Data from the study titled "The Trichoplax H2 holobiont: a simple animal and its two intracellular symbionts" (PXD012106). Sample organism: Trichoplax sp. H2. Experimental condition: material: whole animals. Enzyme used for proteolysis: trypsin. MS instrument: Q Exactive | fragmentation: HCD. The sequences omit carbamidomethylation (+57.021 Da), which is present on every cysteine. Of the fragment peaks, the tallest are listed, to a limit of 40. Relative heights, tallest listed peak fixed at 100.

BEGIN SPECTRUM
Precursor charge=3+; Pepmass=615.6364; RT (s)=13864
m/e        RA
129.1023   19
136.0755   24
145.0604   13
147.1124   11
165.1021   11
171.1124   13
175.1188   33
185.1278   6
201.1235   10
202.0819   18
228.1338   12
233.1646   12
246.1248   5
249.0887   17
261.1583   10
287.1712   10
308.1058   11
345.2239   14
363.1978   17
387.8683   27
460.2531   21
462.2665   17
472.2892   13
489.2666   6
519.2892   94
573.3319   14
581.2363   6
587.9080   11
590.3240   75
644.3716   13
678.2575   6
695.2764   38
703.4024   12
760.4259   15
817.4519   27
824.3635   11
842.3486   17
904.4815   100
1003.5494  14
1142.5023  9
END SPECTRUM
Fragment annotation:
175.1188 y1
363.1978 y3
462.2665 y4
519.2892 y5
590.3240 y6
703.4024 y7
760.4259 y8
817.4519 y9
904.4815 y10
1003.5494 y11
249.0887 b2
581.2363 b5
695.2764 b6
842.3486 b7
1142.5023 b11
678.2575 b6-NH3
145.0604 internal SG
171.1124 internal GL
185.1278 internal LA
201.1235 internal VT
202.0819 internal SGG
228.1338 internal GGL
First choice: M[Oxidation]TFGQNFVSGGLAGVTSR (99%)
Molecular formula: C79H125N23O26S
Theoretical neutral mass: 1843.8887 Da
Mass error: -0.7 ppm
Bond coverage: 13 of 17
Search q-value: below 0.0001
Protein: Solute carrier family 25 member 43 (TRIADDRAFT_36034, B3RW99)
Position in protein: 10-27
Measured neutral mass: 1843.887 Da
Stretches of unproven order: M1-T2, F3-Q5, T16-S17